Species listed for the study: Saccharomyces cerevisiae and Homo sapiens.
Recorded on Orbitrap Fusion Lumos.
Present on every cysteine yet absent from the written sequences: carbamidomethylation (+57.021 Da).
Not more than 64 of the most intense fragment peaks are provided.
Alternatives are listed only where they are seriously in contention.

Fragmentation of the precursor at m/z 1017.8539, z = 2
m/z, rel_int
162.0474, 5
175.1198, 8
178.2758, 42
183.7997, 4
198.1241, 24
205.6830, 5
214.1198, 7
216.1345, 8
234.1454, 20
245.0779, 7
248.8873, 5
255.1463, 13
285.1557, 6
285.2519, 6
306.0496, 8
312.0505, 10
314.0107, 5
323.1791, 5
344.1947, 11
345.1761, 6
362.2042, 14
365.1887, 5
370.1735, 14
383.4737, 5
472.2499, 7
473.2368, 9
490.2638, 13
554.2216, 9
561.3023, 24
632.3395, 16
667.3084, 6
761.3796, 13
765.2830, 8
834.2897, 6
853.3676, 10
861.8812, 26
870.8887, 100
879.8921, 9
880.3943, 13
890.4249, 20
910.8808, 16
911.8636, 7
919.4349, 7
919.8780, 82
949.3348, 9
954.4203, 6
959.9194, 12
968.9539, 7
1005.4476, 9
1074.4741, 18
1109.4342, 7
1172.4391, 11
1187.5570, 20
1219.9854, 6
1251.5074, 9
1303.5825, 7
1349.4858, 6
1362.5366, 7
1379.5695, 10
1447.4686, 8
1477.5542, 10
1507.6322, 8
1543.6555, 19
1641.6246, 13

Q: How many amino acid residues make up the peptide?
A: It contains 17 residues.

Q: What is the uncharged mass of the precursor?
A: 2033.693 Da; that is (m/z − 1.00728) times 2.

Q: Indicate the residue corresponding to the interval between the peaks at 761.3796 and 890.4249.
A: The separation is 129.0453, consistent with glutamate (E) at residue mass 129.0426.

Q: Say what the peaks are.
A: y2 +SK 234.1454; y3 +Q 362.2042; y4 +Q 490.2638; y5 +A 561.3023; y6 +A 632.3395; y7 +E 761.3796; y8 +E 890.4249; y9 +D 1005.4476; y10 +S(ph) 1172.4391; y2-H2O 216.1345; y3-H2O 344.1947; y3-NH3 345.1761; y4-H2O 472.2499; y4-NH3 473.2368; y10-H3PO4 1074.4741; y11-H3PO4 1187.5570; y15-H3PO4 1641.6246; b2-H3PO4 198.1241; b3-H3PO4 255.1463; b4-H3PO4 370.1735; b7-H3PO4 765.2830; b13-H3PO4 1447.4686

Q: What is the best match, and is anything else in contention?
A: S(ph)KGDS(ph)DIS(ph)DEEAAQQSK (99%)

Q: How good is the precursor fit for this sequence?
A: Against the calculated m/z of 1017.8525, the error is +1.3 ppm.